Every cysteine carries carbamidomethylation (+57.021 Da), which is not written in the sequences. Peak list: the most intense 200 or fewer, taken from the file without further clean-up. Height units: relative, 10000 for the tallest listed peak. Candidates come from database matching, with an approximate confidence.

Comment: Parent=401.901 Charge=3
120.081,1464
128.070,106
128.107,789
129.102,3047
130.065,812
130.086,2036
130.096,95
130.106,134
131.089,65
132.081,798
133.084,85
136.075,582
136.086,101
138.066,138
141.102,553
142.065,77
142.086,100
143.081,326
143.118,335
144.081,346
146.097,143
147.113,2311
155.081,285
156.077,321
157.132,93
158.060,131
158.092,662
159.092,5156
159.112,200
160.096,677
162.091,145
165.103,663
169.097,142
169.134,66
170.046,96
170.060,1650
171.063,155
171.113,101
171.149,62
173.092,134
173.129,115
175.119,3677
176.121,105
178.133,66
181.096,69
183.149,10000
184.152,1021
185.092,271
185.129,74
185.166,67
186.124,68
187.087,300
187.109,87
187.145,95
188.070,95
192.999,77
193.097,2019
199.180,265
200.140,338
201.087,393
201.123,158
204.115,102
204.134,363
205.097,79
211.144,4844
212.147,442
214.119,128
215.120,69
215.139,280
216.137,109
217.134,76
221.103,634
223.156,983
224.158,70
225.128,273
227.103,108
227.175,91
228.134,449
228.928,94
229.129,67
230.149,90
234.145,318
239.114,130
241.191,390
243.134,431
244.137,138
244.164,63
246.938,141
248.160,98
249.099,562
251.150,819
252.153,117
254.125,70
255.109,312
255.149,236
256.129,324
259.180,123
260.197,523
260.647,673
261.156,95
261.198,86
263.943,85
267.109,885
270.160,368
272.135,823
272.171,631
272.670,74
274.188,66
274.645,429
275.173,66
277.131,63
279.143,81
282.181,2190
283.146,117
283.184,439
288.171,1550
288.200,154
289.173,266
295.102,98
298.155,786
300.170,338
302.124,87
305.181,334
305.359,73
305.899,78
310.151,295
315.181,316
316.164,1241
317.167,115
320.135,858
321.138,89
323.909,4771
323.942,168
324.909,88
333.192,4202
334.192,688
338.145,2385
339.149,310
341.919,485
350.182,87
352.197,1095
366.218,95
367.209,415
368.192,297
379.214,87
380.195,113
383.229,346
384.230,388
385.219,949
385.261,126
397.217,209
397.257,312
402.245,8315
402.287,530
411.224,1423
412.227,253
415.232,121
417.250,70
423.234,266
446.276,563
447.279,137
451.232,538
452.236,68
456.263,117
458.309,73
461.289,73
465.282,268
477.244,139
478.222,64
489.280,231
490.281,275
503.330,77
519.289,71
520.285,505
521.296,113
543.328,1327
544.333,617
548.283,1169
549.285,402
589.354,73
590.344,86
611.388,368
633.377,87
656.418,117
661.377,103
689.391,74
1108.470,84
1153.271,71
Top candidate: [+26.0157]-AIAEHIPIWK
Conf.: probable
Alternatives: -
PTMs: an acetaldehyde adduct on the N-terminus
Theoretical neutral mass: 1202.6812 Da
Intensity explained: 51%
Bond coverage: 8 of 9
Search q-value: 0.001
Observed mass: 1202.681 Da
Order taken from the database: A1-I2
Assignments: 147.11 = y1; 333.19 = y2; 446.28 = y3; 543.33 = y4; 272.17 = y4++; 656.42 = y5; 211.14 = b2; 282.18 = b3; 411.22 = b4; 548.28 = b5; 274.65 = b5++; 129.10 = y1-H2O; 130.09 = y1-NH3; 315.18 = y2-H2O; 316.16 = y2-NH3; 520.29 = b9-H2O++; 183.15 = a2; 383.23 = a4; 157.13 = internal IA-CO; 173.09 = internal AE-CO; 185.13 = internal IA; 201.09 = internal AE; 223.16 = internal HI-CO; 239.11 = internal EH-CO; 249.10 = internal EH-H2O; 251.15 = internal HI; 267.11 = internal EH; 300.17 = internal IW; 320.14 = internal AEH-H2O; 338.15 = internal AEH; 380.20 = internal EHI; 451.23 = internal IAEH; 461.29 = internal HIPI; 477.24 = internal EHIP; 159.09 = imm(W); 131.09 = y1-NH3 isotope; 160.10 = imm(W) isotope; 184.15 = a2 isotope; 212.15 = b2 isotope; 224.16 = internal HI-CO isotope; 252.15 = internal HI isotope; 272.67 = y4++ isotope; 283.18 = b3 isotope; 317.17 = y2-NH3 isotope; 321.14 = internal AEH-H2O isotope; 334.19 = y2 isotope; 339.15 = internal AEH isotope; 412.23 = b4 isotope; 447.28 = y3 isotope; 452.24 = internal IAEH isotope; 544.33 = y4 isotope; 549.29 = b5 isotope

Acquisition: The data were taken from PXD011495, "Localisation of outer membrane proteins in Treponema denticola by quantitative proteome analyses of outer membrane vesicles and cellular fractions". Taxon: Treponema denticola ATCC 35405. Recorded for this sample: strain: ATCC 35405. Digest: trypsin. Spectrometer: Q Exactive.